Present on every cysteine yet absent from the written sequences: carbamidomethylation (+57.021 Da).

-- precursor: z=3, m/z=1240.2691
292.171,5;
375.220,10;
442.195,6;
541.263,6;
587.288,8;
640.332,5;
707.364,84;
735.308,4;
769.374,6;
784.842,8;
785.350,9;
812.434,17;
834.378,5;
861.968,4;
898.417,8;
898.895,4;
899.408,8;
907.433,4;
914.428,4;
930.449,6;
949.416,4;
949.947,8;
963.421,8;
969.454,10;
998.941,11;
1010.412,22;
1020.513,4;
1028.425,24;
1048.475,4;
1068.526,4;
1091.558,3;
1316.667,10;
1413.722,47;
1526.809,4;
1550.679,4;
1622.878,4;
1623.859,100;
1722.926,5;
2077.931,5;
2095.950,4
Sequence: ER(+6)PES(ph)PM(ox)VPSEQVVEEAVPLPPQALTTSQDGHR(+6)
Conf.: very high
Modified residues: a heavy SILAC label on R2, phosphorylation on S5, oxidation on M7 and a heavy SILAC label on R33
Theoretical neutral mass: 3717.7748 Da
Mass error: +2.9 ppm
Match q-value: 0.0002
Source protein: FK506-binding protein 15 (FKBP15, Q5T1M5)
Protein's organism: Homo sapiens
Residues whose order the peaks leave open: E1-R2, P3-V8, P9-Q12, P22-Q23, T26-D30, G31-R33
Peak annotations: 292.17 (b2) | 375.22 (y3) | 442.20 (PSEQ internal) | 541.26 (PSEQV internal) | 587.29 (b5-H3PO4) | 640.33 (PSEQVV internal) | 707.36 (y13^2) | 735.31 (b12^2) | 784.84 (b13^2) | 785.35 (b13^2+i) | 812.43 (y15^2) | 834.38 (b14^2) | 861.97 (y16^2) | 898.90 (b15^2) | 907.43 (y8) | 914.43 (b16-H3PO4^2) | 930.45 (b8-H3PO4) | 949.95 (b17-H3PO4^2) | 963.42 (b16^2) | 998.94 (b17^2) | 1010.41 (b8-H2O) | 1020.51 (y9) | 1028.43 (b8) | 1048.48 (b18^2) | 1091.56 (y10) | 1316.67 (y12) | 1413.72 (y13) | 1526.81 (y14) | 1550.68 (b13-H2O) | 1623.86 (y15) | 1722.93 (y16) | 2077.93 (b18-H2O) | 2095.95 (b18)

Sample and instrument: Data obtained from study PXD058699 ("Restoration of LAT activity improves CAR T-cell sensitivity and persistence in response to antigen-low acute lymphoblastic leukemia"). The analysed material came from Homo sapiens. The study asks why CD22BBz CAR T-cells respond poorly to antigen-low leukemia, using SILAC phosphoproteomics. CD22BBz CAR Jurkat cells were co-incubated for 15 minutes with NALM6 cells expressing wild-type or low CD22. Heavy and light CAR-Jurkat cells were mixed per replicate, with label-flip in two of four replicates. The sample: strain: Jurkat (CD22BBz CAR clone) co-incubated with NALM6; material: cells; time: 15 min co-incubation; extract: phosphopeptides (TiO2 and Fe-NTA enrichment); fraction: high pH fraction 11. Proteins were subjected to digestion with trypsin. The instrument in this experiment was Q Exactive HF-X; ions were fragmented by HCD.